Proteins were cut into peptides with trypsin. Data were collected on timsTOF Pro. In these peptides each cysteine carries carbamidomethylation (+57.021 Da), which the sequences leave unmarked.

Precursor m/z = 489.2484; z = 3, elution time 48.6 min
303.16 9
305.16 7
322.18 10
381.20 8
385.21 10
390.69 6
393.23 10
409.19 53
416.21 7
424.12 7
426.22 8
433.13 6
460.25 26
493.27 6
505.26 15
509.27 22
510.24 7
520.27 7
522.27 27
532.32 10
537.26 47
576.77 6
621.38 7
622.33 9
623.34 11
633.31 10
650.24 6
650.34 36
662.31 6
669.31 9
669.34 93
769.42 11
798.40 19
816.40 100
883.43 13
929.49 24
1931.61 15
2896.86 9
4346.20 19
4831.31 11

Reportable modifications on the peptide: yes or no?
The answer is no.

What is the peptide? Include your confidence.
RDHQLFFEAFR
How sure: very high

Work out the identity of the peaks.
305.16 = y2-NH3 | 322.18 = y2 | 381.20 = a3 | 390.69 = b6-NH3++ | 393.23 = y3 | 409.19 = b3 | 520.27 = y8-H2O++ | 522.27 = y4 | 537.26 = b4 | 633.31 = b5-NH3 | 650.34 = b5 | 669.34 = y5 | 798.40 = y6-H2O | 816.40 = y6 | 929.49 = y7

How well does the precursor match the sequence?
m/z calculated: 489.2494. Resulting error: -1.9 ppm.

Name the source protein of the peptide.
DUF2252 domain-containing protein (EDS130_LOCUS8034, A0A814LPR5, Adineta ricciae), residues 466 to 476; it is shared, with other genes numbering 9.

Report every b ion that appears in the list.
b3, b4 and b5.

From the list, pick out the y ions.
y2, y3, y4, y5, y6 and y7.